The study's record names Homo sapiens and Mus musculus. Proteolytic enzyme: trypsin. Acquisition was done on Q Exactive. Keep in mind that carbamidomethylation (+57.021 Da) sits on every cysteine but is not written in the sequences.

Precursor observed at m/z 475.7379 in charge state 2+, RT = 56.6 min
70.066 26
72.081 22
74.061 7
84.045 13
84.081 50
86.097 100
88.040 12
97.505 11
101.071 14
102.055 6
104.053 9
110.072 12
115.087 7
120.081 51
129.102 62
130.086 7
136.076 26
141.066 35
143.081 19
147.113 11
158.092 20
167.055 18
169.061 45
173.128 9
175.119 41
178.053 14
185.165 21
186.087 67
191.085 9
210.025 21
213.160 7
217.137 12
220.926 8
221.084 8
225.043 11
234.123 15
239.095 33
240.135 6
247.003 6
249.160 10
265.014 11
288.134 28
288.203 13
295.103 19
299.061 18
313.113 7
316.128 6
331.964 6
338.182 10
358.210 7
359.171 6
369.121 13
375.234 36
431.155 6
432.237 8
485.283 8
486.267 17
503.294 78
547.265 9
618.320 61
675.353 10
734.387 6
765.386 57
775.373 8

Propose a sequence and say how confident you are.
ANFDQSLR
P(correct): 0.99

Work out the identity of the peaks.
175.119 (y1), 288.203 (y2), 375.234 (y3), 503.294 (y4), 618.320 (y5), 765.386 (y6), 186.087 (b2), 358.210 (y3-NH3), 485.283 (y4-H2O), 486.267 (y4-NH3), 169.061 (b2-NH3), 316.128 (b3-NH3), 431.155 (b4-NH3), 158.092 (a2), 84.045 (Q-NH3 immonium), 86.097 (L/I immonium), 88.040 (D immonium), 101.071 (Q immonium), 120.081 (F immonium)